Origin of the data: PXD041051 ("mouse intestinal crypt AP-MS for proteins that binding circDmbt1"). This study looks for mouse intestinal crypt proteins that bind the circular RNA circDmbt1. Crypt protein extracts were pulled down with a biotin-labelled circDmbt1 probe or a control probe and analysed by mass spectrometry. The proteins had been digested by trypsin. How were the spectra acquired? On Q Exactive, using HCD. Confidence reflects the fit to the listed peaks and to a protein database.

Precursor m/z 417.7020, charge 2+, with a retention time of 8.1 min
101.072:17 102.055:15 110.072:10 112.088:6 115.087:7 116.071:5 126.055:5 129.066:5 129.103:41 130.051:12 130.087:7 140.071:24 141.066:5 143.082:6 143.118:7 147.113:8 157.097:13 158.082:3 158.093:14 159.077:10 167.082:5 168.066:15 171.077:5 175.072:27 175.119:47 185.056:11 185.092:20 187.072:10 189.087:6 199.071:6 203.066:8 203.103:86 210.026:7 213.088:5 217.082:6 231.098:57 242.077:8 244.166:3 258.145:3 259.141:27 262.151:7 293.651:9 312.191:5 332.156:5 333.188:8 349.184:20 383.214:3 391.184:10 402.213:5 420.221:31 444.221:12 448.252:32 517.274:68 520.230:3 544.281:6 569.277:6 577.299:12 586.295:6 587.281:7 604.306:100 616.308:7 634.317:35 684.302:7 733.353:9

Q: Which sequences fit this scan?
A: TESPSASR, near certain, 99%

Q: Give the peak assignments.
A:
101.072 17 n/a
102.055 15 imm. E
110.072 10 n/a
112.088 6 imm. R-17
115.087 7 n/a
116.071 5 n/a
126.055 5 n/a
129.066 5 n/a
129.103 41 n/a
130.051 12 n/a
130.087 7 n/a
140.071 24 n/a
141.066 5 internal SA-18
143.082 6 n/a
143.118 7 n/a
147.113 8 n/a
157.097 13 internal SP-28
158.082 3 n/a
158.093 14 y1-17
159.077 10 internal SA
167.082 5 internal SP-18
168.066 15 n/a
171.077 5 n/a
175.072 27 n/a
175.119 47 y1
185.056 11 n/a
185.092 20 internal SP
187.072 10 n/a
189.087 6 internal ES-28
199.071 6 internal ES-18
203.066 8 n/a
203.103 86 a2
210.026 7 n/a
213.088 5 b2-18
217.082 6 internal ES
231.098 57 b2
242.077 8 n/a
244.166 3 n/a
258.145 3 n/a
259.141 27 y5^2+
262.151 7 y2
293.651 9 y6-18^2+
312.191 5 n/a
332.156 5 n/a
333.188 8 y3
349.184 20 n/a
383.214 3 n/a
391.184 10 n/a
402.213 5 y4-18
420.221 31 y4
444.221 12 n/a
448.252 32 n/a
517.274 68 y5
520.230 3 n/a
544.281 6 n/a
569.277 6 n/a
577.299 12 n/a
586.295 6 y6-18
587.281 7 y6-17
604.306 100 y6
616.308 7 n/a
634.317 35 n/a
684.302 7 n/a
733.353 9 y7

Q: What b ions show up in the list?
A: b2.

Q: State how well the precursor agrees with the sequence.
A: The theoretical m/z is 417.7012, which gives an error of +1.8 ppm.